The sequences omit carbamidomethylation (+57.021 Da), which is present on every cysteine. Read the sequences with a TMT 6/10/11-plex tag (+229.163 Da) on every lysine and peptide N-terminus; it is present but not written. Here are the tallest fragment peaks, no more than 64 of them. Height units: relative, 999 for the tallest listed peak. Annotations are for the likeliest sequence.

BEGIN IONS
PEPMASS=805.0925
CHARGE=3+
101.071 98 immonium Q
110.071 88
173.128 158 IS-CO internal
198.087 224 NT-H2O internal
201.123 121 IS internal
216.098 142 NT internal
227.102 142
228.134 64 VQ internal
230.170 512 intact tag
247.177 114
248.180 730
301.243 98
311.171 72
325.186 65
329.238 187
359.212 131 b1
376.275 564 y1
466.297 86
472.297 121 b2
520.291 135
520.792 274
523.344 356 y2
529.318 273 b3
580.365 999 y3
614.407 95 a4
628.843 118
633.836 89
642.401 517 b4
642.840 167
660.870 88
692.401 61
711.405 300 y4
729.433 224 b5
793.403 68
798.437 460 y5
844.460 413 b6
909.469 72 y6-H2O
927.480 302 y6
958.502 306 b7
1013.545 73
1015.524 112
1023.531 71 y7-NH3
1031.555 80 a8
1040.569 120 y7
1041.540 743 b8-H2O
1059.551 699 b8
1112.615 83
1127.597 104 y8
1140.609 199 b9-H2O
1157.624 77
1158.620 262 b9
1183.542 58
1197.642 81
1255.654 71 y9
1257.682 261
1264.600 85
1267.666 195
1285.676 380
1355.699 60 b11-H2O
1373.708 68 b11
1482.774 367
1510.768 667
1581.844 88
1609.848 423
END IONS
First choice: ELGISDNTVQSLESMGFK, confident
Calculated mass: 2412.2612 Da
Precursor mass error: -2.3 ppm
Explained intensity: 62%
Source protein: DEAD-box ATP-dependent RNA helicase CshA (cshA, Q99SH6)
Taxon: Staphylococcus aureus

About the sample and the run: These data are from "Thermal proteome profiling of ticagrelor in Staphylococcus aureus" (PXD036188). The sample material stems from Staphylococcus aureus. Experimental condition: tmt mix: ticagrelor doses and temperatures (2D thermal proteome profiling). The peptides result from digestion with trypsin. MS used: Q Exactive.